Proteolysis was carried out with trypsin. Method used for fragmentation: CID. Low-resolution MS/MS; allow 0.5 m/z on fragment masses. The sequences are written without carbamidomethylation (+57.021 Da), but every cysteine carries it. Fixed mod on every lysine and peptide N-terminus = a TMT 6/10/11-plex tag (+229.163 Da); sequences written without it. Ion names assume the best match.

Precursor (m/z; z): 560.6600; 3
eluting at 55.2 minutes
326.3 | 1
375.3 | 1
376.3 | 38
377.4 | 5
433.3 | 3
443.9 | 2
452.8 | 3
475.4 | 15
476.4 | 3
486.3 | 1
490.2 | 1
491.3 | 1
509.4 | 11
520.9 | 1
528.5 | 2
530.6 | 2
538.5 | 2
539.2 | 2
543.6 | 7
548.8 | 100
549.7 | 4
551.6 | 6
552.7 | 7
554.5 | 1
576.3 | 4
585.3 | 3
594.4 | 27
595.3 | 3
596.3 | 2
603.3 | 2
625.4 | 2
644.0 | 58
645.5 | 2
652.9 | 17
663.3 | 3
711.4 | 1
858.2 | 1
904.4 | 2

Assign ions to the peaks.
376.3 y1; 475.4 y2; 576.3 y3; 663.3 y4; 452.8 b6^2; 509.4 b7^2; 552.7 b8^2; 594.4 b9-H2O^2; 644.0 b10-H2O^2; 377.4 y1 isotope; 476.4 y2 isotope

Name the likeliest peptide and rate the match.
EALMTELSTVK
Estimated confidence: confident
Runners-up: -

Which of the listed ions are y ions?
y1, y2, y3 and y4.

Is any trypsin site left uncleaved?
No.

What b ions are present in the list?
b6, b7 and b8.